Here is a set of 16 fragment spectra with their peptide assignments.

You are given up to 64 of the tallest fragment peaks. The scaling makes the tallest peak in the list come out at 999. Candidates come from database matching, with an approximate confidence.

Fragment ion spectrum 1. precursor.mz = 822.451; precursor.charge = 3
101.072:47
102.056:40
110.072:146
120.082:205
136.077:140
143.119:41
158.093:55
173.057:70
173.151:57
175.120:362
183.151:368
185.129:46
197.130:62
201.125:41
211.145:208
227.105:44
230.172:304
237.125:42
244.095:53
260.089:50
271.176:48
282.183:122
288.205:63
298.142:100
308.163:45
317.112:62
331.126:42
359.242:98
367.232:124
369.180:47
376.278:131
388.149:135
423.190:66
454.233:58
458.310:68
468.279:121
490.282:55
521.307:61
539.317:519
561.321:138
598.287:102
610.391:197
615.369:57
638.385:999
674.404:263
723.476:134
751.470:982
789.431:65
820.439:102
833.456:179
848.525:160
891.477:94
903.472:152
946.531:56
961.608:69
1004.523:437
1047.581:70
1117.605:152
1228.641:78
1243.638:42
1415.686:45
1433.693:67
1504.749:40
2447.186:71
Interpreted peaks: 175.12: y1+, 288.21: y2+, 359.24: y3+, 490.28: y4+, 561.32: y5+, 674.40: y6+, 789.43: y7+, 903.47: y8+, 1004.52: y9+, 1117.61: y10+, 367.23: b1+, 468.28: b2+, 539.32: b3+, 638.39: b4+, 751.47: b5+, 158.09: y1-NH3+, 271.18: y2-NH3+, 1228.64: y11-NH3+, 521.31: b3-H2O+, 610.39: a4+, 723.48: a5+, 173.06: internal-GD, 185.13: internal-IA, 244.10: internal-DQ, 331.13: internal-TND, 598.29: internal-P(ox)IAGDQ, 101.07: Imm-Q, 110.07: Imm-H, 230.17: whole tag
Call: (tmt)-HTAVIP(ox)IAGDQITNDIAMALR
Probability correct: 0.99
Modifications: a TMT 6/10/11-plex tag on the N-terminus and oxidation on P6
Protein match: Cell division protein FtsA (ftsA, Q0K6M8)
Residues: 227-247

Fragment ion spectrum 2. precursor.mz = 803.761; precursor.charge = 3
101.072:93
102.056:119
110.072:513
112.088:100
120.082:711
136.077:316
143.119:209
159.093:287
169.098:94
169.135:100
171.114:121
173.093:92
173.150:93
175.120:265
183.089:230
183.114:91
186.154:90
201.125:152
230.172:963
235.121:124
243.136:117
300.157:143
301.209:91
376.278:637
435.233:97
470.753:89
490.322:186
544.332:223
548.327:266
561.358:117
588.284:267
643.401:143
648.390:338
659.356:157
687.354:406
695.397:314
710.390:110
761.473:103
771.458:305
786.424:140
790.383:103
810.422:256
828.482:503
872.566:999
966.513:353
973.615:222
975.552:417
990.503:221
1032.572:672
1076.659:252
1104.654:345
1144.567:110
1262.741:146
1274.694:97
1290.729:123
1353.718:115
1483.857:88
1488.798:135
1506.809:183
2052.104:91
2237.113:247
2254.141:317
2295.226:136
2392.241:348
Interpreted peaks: 790.38: y7+, 990.50: y9+, 301.21: b1+, 872.57: b4+, 973.62: b5+, 1104.65: b6+, 1290.73: b7+, 710.39: b8++, 1506.81: b9+, 2052.10: b13+, 1488.80: b9-H2O+, 1076.66: a6+, 1262.74: a7+, 102.06: Imm-E, 112.09: Imm-R-NH3, 120.08: Imm-F, 159.09: Imm-W, 230.17: whole tag
Call: (tmt)-AK(tmt)VDTMWESLFERPAGN
Probability correct: 0.99
Modifications: a TMT 6/10/11-plex tag on the N-terminus and a TMT 6/10/11-plex tag on K2
Protein match: 3-octaprenyl-4-hydroxybenzoate carboxy-lyase (ubiD, Q0K7T5)
Residues: 493-509

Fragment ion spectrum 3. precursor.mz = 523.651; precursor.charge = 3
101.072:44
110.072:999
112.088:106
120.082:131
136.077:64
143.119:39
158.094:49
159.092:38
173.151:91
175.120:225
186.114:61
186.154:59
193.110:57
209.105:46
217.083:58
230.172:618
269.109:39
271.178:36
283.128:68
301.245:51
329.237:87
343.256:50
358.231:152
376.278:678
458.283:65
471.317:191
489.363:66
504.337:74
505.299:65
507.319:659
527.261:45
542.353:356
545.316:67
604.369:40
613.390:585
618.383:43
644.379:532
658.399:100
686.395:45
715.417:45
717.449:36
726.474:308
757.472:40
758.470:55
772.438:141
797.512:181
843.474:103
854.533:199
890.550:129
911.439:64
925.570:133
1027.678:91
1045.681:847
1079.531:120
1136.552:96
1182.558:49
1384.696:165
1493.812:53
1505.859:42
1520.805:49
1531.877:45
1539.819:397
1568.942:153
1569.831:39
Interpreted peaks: 376.28: y1+, 507.32: y2+, 644.38: y3+, 715.42: y4+, 772.44: y5+, 843.47: y6+, 358.23: b1+, 471.32: b2+, 542.35: b3+, 613.39: b4+, 726.47: b5+, 797.51: b6+, 854.53: b7+, 925.57: b8+, 1568.94: prec+, 209.11: internal-AH, 269.11: internal-HM, 101.07: Imm-Q, 110.07: Imm-H, 230.17: whole tag
Call: (tmt)-QLAALAGAHMK(tmt)
Probability correct: 0.99
Modifications: a TMT 6/10/11-plex tag on the N-terminus and a TMT 6/10/11-plex tag on K11
Protein match: NAD-dependent succinate-semialdehyde dehydrogenase (gabD4, Q0JZI5)
Residues: 234-244

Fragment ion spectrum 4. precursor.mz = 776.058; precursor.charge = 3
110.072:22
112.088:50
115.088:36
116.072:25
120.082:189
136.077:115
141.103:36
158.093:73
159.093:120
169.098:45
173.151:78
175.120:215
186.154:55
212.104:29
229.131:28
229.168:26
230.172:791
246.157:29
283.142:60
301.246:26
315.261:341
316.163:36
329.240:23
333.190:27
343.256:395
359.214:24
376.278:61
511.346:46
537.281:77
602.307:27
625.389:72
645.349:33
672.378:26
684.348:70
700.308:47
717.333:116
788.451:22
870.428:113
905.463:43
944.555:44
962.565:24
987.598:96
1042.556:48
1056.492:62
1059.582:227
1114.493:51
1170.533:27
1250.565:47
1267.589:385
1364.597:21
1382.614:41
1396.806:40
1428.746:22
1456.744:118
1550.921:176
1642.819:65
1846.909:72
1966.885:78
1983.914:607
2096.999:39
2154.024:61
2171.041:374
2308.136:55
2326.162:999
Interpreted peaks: 175.12: y1+, 246.16: y2+, 333.19: y3+, 537.28: y5+, 684.35: y6+, 870.43: y7+, 1056.49: y9+, 1170.53: y10+, 1267.59: y11+, 1382.61: y12+, 1983.91: y17+, 343.26: b1+, 511.35: b3+, 625.39: b4+, 788.45: b5+, 944.56: b6+, 1059.58: b7+, 1456.74: b11+, 1642.82: b12+, 1846.91: b14+, 158.09: y1-NH3+, 229.13: y2-NH3+, 316.16: y3-NH3+, 1250.57: y11-NH3+, 1364.60: y12-H2O+, 1966.89: y17-NH3+, 1042.56: b7-NH3+, 315.26: a1+, 1428.75: a11+, 2326.16: prec+, 141.10: internal-PA-CO, 169.10: internal-PA, 212.10: internal-PN, 283.14: internal-PAN, 602.31: internal-PANYR, 717.33: internal-PANYRD, 112.09: Imm-R-NH3, 120.08: Imm-F, 136.08: Imm-Y, 159.09: Imm-W, 230.17: whole tag
Call: (tmt)-IPANYRDPNGEWFGFSAR
Probability correct: 0.99
Modifications: a TMT 6/10/11-plex tag on the N-terminus
Protein match: ABC-type transporter, periplasmic component: FeTfamily (H16_A0759, Q0KDL4)
Residues: 112-129

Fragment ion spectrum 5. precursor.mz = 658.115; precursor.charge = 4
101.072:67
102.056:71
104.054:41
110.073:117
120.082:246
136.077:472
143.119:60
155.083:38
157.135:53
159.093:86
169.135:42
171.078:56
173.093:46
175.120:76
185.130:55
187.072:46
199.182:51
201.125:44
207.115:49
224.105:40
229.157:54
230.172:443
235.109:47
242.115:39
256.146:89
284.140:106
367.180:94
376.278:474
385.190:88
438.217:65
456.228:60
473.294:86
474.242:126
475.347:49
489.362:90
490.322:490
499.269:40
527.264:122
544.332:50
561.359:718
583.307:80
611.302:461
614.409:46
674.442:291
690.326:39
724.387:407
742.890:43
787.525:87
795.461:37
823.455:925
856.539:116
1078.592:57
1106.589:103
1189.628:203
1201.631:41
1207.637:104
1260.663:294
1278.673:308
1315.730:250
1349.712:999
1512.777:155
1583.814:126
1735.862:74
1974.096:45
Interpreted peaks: 376.28: y1+, 490.32: y2+, 561.36: y3+, 674.44: y4+, 787.53: y5+, 474.24: b2+, 611.30: b3+, 724.39: b4+, 823.46: b5+, 1106.59: b7+, 1207.64: b8+, 1278.67: b9+, 1349.71: b10+, 1512.78: b11+, 1583.81: b12+, 473.29: y2-NH3+, 544.33: y3-NH3+, 456.23: b2-H2O+, 1189.63: b8-H2O+, 1260.66: b9-H2O+, 583.31: a3+, 795.46: a5+, 1078.59: a7+, 155.08: internal-TA-H2O, 157.14: internal-AL-CO, 173.09: internal-TA, 185.13: internal-AL, 207.12: internal-AY-CO, 235.11: internal-AY, 256.15: internal-PW-CO, 284.14: internal-PW, 367.18: internal-PWT-H2O, 385.19: internal-PWT, 527.26: internal-PWTAA, 690.33: internal-PWTAAY, 102.06: Imm-E, 110.07: Imm-H, 136.08: Imm-Y, 159.09: Imm-W, 230.17: whole tag
Call: (tmt)-EDHIVPWTAAYASTALLANK(tmt)
Probability correct: 0.99
Modifications: a TMT 6/10/11-plex tag on the N-terminus and a TMT 6/10/11-plex tag on K20
Protein match: Poly(3-hydroxyalkanoate) polymerase subunit PhaC (phaC, P23608)
Residues: 479-498

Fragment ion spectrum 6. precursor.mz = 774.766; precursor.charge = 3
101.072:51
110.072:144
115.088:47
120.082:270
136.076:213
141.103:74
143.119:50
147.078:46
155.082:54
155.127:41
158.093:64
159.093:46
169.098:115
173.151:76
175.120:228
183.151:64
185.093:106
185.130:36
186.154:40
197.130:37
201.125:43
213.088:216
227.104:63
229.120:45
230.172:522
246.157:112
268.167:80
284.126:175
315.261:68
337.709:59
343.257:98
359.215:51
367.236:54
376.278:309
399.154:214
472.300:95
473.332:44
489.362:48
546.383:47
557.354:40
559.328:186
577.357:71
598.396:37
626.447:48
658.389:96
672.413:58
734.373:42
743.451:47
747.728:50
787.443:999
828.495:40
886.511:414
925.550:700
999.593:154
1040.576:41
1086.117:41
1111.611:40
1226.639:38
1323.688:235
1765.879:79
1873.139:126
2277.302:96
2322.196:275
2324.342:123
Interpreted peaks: 175.12: y1+, 246.16: y2+, 658.39: y6+, 828.50: y8+, 925.55: y9+, 1040.58: y10+, 1111.61: y11+, 1226.64: y12+, 1323.69: y13+, 343.26: b1+, 472.30: b2+, 559.33: b3+, 672.41: b4+, 787.44: b5+, 886.51: b6+, 999.59: b7+, 158.09: y1-NH3+, 315.26: a1+, 141.10: internal-PA-CO, 169.10: internal-PA, 185.09: internal-PD-CO, 185.13: internal-LA, 201.13: internal-SI, 213.09: internal-PD, 229.12: internal-ID, 268.17: internal-PAV, 284.13: internal-PDA, 367.24: internal-PAVV, 399.15: internal-PDAD, 230.17: whole tag
Call: (tmt)-LESIDVLPDADPAVVLAEAR
Probability correct: 0.99
Modifications: a TMT 6/10/11-plex tag on the N-terminus
Protein match: PTS sugar transporter subunit IIA (fruA, Q0KEU6)
Residues: 31-50

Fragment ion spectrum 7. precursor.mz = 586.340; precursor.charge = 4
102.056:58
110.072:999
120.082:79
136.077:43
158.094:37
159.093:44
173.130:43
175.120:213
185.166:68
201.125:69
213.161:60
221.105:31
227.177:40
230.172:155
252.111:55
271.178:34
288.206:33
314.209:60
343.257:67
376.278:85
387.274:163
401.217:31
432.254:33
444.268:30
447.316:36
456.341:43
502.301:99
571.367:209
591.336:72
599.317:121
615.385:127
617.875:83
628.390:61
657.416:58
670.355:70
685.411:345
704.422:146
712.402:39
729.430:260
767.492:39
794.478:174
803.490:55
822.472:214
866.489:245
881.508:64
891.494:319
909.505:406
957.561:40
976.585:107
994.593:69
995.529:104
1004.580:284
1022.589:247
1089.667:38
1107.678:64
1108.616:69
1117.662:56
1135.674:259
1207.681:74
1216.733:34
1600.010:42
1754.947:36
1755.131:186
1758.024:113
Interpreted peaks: 175.12: y1+, 288.21: y2+, 387.27: y3+, 502.30: y4+, 615.39: y5+, 729.43: y6+, 866.49: y7+, 995.53: y8+, 1108.62: y9+, 1207.68: y10+, 591.34: y16+++, 343.26: b1+, 456.34: b2+, 571.37: b3+, 628.39: b4+, 685.41: b5+, 822.47: b6+, 909.51: b7+, 1022.59: b8+, 1135.67: b9+, 617.88: b10++, 158.09: y1-NH3+, 271.18: y2-NH3+, 712.40: y6-NH3+, 891.49: b7-H2O+, 1004.58: b8-H2O+, 1117.66: b9-H2O+, 1216.73: b10-H2O+, 657.42: a5+, 794.48: a6+, 881.51: a7+, 994.59: a8+, 1107.68: a9+, 173.13: internal-SL-CO, 185.17: internal-IV-CO, 201.13: internal-SL, 213.16: internal-IV, 227.18: internal-LI, 252.11: internal-HN, 314.21: internal-SLI, 102.06: Imm-E, 110.07: Imm-H, 230.17: whole tag
Call: (tmt)-LLDGGHSLIVIEHNLDVIR
Probability correct: 0.99
Modifications: a TMT 6/10/11-plex tag on the N-terminus
Protein match: UvrABC system protein A (uvrA2, Q0K0W6)
Residues: 923-941

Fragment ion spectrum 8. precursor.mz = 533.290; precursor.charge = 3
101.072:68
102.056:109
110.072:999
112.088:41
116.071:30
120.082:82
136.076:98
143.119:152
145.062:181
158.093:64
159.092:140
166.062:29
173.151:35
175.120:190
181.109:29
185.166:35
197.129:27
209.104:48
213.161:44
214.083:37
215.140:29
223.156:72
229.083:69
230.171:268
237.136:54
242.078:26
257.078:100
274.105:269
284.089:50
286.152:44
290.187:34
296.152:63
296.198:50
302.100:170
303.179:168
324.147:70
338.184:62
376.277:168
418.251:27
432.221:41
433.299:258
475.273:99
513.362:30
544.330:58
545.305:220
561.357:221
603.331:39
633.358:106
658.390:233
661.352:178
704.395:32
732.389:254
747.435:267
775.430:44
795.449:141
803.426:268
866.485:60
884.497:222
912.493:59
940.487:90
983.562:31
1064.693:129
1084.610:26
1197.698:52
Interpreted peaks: 175.12: y1+, 303.18: y2+, 432.22: y3+, 545.31: y4+, 658.39: y5+, 795.45: y6+, 866.49: y7+, 418.25: b2+, 475.27: b3+, 661.35: b4+, 732.39: b5+, 803.43: b6+, 940.49: b7+, 158.09: y1-NH3+, 286.15: y2-NH3+, 633.36: a4+, 704.40: a5+, 775.43: a6+, 912.49: a7+, 145.06: internal-SG, 181.11: internal-AH-CO, 209.10: internal-AH, 101.07: Imm-Q, 102.06: Imm-E, 110.07: Imm-H, 112.09: Imm-R-NH3, 159.09: Imm-W, 230.17: whole tag
Call: (tmt)-TSGWAAHIIEQR
Probability correct: 0.90
Modifications: a TMT 6/10/11-plex tag on the N-terminus

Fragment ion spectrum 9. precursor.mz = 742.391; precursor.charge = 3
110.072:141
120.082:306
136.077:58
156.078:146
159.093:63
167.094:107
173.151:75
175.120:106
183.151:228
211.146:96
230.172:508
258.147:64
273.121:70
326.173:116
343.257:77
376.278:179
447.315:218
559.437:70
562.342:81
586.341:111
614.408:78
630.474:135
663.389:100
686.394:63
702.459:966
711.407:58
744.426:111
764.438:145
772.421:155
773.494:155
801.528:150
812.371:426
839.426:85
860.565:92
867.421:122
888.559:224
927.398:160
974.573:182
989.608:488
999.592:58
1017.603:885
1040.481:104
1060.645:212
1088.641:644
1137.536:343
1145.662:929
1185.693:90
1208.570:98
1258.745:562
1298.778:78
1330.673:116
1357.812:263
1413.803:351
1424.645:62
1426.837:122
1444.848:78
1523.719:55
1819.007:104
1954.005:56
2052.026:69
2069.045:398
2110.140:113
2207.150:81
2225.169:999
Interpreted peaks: 812.37: y6+, 927.40: y7+, 1040.48: y8+, 1137.54: y9+, 1208.57: y10+, 1424.65: y12+, 1523.72: y13+, 702.46: b2+, 801.53: b3+, 888.56: b4+, 1017.60: b5+, 1088.64: b6+, 1185.69: b7+, 1298.78: b8+, 1413.80: b9+, 273.12: y2-NH3+, 999.59: b5-H2O+, 772.42: b10-NH3++, 559.44: a1+, 860.57: a4+, 989.61: a5+, 1060.65: a6+, 2225.17: prec+, 326.17: internal-PLD, 120.08: Imm-F, 230.17: whole tag
Call: (tmt)-K(tmt)DVSEAPLDFNNFRD
Probability correct: 0.99
Modifications: a TMT 6/10/11-plex tag on the N-terminus and a TMT 6/10/11-plex tag on K1
Protein match: Nucleotide-binding protein H16_A3060 (H16_A3060, Q0K786)
Residues: 147-161

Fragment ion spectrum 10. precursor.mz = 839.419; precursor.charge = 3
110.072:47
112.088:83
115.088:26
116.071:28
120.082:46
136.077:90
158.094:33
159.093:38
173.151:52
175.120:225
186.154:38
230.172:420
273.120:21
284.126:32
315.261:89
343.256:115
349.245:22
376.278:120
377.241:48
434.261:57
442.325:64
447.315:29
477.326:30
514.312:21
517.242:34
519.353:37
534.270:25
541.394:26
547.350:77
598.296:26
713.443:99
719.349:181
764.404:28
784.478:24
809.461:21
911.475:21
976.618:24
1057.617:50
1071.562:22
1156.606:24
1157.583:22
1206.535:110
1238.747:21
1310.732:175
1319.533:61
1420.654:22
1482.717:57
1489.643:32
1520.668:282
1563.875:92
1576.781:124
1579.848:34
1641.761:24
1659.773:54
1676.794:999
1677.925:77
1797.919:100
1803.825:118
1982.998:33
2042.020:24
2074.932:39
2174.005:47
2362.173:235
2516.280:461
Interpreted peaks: 175.12: y1+, 534.27: y4+, 719.35: y6+, 1206.54: y9+, 1489.64: y12+, 1803.83: y15+, 2074.93: y18+, 2174.01: y19+, 343.26: b1+, 442.33: b2+, 541.39: b3+, 713.44: b5+, 784.48: b6+, 514.31: b8++, 1310.73: b11+, 1797.92: b14+, 1983.00: b16+, 158.09: y1-NH3+, 273.12: y2-NH3+, 517.24: y4-NH3+, 315.26: a1+, 284.13: internal-PAD, 112.09: Imm-R-NH3, 120.08: Imm-F, 159.09: Imm-W, 230.17: whole tag
Call: (tmt)-IVVGDASRPADWWDGQPFDR
Probability correct: 0.99
Modifications: a TMT 6/10/11-plex tag on the N-terminus
Protein match: 16S rRNA (Cytosine(967)-C(5))-methyltransferase RsmB (sun2, Q0K5G8)
Residues: 320-339

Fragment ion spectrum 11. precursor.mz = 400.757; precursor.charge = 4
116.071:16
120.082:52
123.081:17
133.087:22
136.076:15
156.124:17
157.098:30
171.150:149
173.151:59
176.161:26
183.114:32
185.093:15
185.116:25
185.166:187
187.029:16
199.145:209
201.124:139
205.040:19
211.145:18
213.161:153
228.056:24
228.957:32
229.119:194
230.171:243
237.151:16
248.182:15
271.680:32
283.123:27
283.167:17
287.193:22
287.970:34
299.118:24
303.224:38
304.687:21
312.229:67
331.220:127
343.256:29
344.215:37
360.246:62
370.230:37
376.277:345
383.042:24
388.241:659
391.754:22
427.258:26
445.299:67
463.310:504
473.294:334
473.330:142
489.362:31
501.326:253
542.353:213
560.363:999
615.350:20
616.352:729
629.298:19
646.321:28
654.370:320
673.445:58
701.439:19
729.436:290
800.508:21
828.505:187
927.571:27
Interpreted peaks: 376.28: y1+, 463.31: y2+, 560.36: y3+, 673.45: y4+, 331.22: b1+, 388.24: b2+, 501.33: b3+, 616.35: b4+, 729.44: b5+, 828.51: b6+, 927.57: b7+, 445.30: y2-H2O+, 542.35: y3-H2O+, 271.68: y3-H2O++, 370.23: b2-H2O+, 303.22: a1+, 360.25: a2+, 473.33: a3+, 701.44: a5+, 800.51: prec++, 157.10: internal-PS-CO, 171.15: internal-VV-CO, 185.09: internal-PS, 185.17: internal-LV-CO, 199.15: internal-VV, 201.12: internal-LD-CO, 211.15: internal-IP, 213.16: internal-LV, 229.12: internal-LD, 312.23: internal-LVV, 427.26: internal-DLVV, 230.17: whole tag
Call: (tmt)-TGLDLVVIPSK(tmt)
Probability correct: 0.99
Modifications: a TMT 6/10/11-plex tag on the N-terminus and a TMT 6/10/11-plex tag on K11
Protein match: Hypothetical membrane associated protein (H16_A2637, Q0K8F2)
Residues: 110-120

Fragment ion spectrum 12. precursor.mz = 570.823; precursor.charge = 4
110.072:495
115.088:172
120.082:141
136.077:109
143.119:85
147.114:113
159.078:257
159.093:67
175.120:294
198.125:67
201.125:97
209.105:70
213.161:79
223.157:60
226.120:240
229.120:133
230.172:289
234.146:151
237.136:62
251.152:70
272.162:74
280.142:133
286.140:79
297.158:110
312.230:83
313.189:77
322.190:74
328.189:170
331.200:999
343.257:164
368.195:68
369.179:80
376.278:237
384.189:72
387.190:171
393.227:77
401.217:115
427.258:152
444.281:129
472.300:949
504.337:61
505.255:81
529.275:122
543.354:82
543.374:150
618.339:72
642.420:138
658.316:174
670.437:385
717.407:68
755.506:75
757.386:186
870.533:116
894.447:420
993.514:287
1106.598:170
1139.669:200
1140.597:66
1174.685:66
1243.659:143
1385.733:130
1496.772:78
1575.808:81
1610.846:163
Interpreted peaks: 175.12: y1+, 401.22: y3+, 529.28: y4+, 658.32: y5+, 757.39: y6+, 894.45: y7+, 993.51: y8+, 1106.60: y9+, 1243.66: y10+, 1385.73: y12+, 1610.85: y14+, 343.26: b1+, 472.30: b2+, 670.44: b4+, 1174.69: b9+, 384.19: y3-NH3+, 1496.77: y13-NH3+, 543.37: a3+, 198.13: internal-PQ-CO, 201.13: internal-EV-CO, 209.11: internal-AH, 213.16: internal-LV, 223.16: internal-HL-CO, 226.12: internal-PQ, 229.12: internal-EV, 237.14: internal-VH, 251.15: internal-HL, 280.14: internal-AAH, 297.16: internal-PQA, 322.19: internal-AHL, 328.19: internal-EVV, 368.20: internal-PQAA, 393.23: internal-AAHL, 505.26: internal-PQAAH, 618.34: internal-PQAAHL, 110.07: Imm-H, 230.17: whole tag
Call: (tmt)-LEVVPQAAHLVHVEQPER
Probability correct: 0.99
Modifications: a TMT 6/10/11-plex tag on the N-terminus
Protein match: Alpha/beta fold hydrolase (H16_A0147, Q0KFC2)
Residues: 242-259

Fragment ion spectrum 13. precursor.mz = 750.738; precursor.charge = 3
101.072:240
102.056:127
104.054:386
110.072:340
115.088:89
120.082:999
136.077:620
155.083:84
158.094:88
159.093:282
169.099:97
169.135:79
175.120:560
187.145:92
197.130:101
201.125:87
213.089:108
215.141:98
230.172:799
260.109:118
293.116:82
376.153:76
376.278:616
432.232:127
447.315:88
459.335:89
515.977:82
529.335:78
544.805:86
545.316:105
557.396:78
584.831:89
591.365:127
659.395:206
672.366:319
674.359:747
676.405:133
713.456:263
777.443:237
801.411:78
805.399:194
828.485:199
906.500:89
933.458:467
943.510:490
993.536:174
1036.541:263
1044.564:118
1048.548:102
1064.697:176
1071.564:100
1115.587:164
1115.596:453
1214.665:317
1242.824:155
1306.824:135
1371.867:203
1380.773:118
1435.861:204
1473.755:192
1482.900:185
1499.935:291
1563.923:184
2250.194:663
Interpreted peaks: 175.12: y1+, 591.37: y5+, 777.44: y6+, 1036.54: y8+, 713.46: b4+, 828.49: b5+, 943.51: b6+, 1044.56: b7+, 1115.59: b8+, 1214.67: b9+, 1473.76: b11+, 158.09: y1-NH3+, 2250.19: prec+, 101.07: Imm-Q, 104.05: Imm-M, 120.08: Imm-F, 159.09: Imm-W, 230.17: whole tag
Call: (tmt)-LRVDDDTAVMQWFGLVR
Probability correct: 0.99
Modifications: a TMT 6/10/11-plex tag on the N-terminus
Protein match: Alpha-2-macroglobulin (H16_A3676, Q0K5I8)
Residues: 430-446

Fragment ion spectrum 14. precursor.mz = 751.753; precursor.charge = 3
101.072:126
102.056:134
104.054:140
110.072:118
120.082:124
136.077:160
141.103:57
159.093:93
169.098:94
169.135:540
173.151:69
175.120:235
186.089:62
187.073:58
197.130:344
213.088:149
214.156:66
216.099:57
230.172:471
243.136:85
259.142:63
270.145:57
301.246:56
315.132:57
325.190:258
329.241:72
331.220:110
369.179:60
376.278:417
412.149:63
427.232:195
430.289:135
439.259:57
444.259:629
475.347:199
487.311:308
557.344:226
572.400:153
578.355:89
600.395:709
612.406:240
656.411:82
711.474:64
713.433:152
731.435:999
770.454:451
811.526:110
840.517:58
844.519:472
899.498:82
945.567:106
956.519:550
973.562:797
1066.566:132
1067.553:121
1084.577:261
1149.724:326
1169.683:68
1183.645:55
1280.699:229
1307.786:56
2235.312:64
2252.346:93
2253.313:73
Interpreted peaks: 175.12: y1+, 444.26: y4+, 557.34: y5+, 656.41: y6+, 713.43: y7+, 770.45: y8+, 899.50: y9+, 956.52: y10+, 1084.58: y11+, 1183.65: y12+, 1280.70: y13+, 331.22: b1+, 430.29: b2+, 487.31: b3+, 600.40: b4+, 731.44: b5+, 844.52: b6+, 973.56: b7+, 1169.68: b9+, 259.14: y2-NH3+, 427.23: y4-NH3+, 1066.57: y11-H2O+, 1067.55: y11-NH3+, 572.40: a4+, 945.57: a7+, 141.10: internal-PA-CO, 169.10: internal-PA, 169.14: internal-PV-CO, 186.09: internal-QG, 187.07: internal-GE, 197.13: internal-PV, 243.14: internal-LE, 270.15: internal-PAT, 315.13: internal-QGE, 325.19: internal-PVQ, 439.26: internal-LEPV, 101.07: Imm-Q, 102.06: Imm-E, 104.05: Imm-M, 230.17: whole tag
Call: (tmt)-TVGIMLEPVQGEGGVIPATR
Probability correct: 0.99
Modifications: a TMT 6/10/11-plex tag on the N-terminus
Protein match: Acetylornithine aminotransferase (argD, Q0K7C1)
Residues: 180-199

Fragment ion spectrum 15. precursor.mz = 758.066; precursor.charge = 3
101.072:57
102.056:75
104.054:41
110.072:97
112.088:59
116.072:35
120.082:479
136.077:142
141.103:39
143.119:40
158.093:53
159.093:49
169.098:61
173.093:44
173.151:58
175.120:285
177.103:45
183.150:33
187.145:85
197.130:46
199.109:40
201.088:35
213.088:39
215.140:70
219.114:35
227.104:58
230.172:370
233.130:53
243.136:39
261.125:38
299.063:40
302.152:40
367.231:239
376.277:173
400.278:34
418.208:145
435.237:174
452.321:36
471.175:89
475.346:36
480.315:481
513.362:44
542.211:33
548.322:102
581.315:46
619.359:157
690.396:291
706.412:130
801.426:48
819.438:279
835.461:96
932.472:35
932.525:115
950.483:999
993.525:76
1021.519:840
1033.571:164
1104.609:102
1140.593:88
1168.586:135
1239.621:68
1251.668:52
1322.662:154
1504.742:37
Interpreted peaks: 175.12: y1+, 435.24: y3+, 548.32: y4+, 619.36: y5+, 690.40: y6+, 819.44: y7+, 932.53: y8+, 1033.57: y9+, 1104.61: y10+, 1251.67: y11+, 367.23: b1+, 480.32: b2+, 706.41: b4+, 835.46: b5+, 950.48: b6+, 1021.52: b7+, 1168.59: b8+, 1239.62: b9+, 158.09: y1-NH3+, 418.21: y3-NH3+, 801.43: y7-H2O+, 932.47: b6-H2O+, 1322.66: b10-H2O+, 452.32: a2+, 993.53: a7+, 1140.59: a8+, 173.09: internal-AT, 187.15: internal-TL-CO, 197.13: internal-TL-H2O, 199.11: internal-PE-CO, 201.09: internal-EA, 215.14: internal-TL, 219.11: internal-AF, 227.10: internal-PE, 233.13: internal-PY-CO, 243.14: internal-LE, 261.13: internal-PY, 471.18: internal-PEED, 542.21: internal-PEEDA, 102.06: Imm-E, 110.07: Imm-H, 112.09: Imm-R-NH3, 120.08: Imm-F, 136.08: Imm-Y, 230.17: whole tag
Call: (tmt)-HLPEEDAFATLEAALPYR
Probability correct: 0.99
Modifications: a TMT 6/10/11-plex tag on the N-terminus
Protein match: Adenine deaminase (H16_A1014, Q0KCW5)
Residues: 146-163

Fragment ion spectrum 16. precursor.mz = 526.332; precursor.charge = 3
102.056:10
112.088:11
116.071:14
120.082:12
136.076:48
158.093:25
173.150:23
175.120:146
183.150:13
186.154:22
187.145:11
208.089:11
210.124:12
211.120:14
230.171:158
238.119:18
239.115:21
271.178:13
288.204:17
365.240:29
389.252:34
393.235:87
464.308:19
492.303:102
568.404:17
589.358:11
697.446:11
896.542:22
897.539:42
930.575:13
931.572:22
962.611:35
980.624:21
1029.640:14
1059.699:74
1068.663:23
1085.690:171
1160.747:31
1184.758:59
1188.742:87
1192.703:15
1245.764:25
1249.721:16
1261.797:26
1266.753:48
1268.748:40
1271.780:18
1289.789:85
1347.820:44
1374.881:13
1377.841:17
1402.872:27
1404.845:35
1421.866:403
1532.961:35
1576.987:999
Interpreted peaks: 175.12: y1+, 288.20: y2+, 389.25: y3+, 1085.69: y7+, 1184.76: y8+, 393.24: b1+, 492.30: b2+, 589.36: b3+, 1059.70: b5+, 1188.74: b6+, 1289.79: b7+, 1402.87: b8+, 158.09: y1-NH3+, 271.18: y2-NH3+, 1068.66: y7-NH3+, 1271.78: b7-H2O+, 365.24: a1+, 464.31: a2+, 1160.75: a6+, 1261.80: a7+, 1374.88: a8+, 1576.99: prec+, 568.40: internal-PLK(tmt), 697.45: internal-PLK(tmt)E, 102.06: Imm-E, 112.09: Imm-R-NH3, 136.08: Imm-Y, 230.17: whole tag
Call: (tmt)-YVPLK(tmt)ETIR
Probability correct: 0.99
Modifications: a TMT 6/10/11-plex tag on the N-terminus and a TMT 6/10/11-plex tag on K5
Protein match: ATP synthase subunit beta (atpD, Q0K5M7)
Residues: 424-432

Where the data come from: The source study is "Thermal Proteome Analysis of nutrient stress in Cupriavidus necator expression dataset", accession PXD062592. Sample organism: Cupriavidus necator H16. Proteolysis was carried out with trypsin. Instrument for these spectra: Q Exactive. Fragment m/z values are singly charged equivalents where a charge could be assigned, and as recorded otherwise.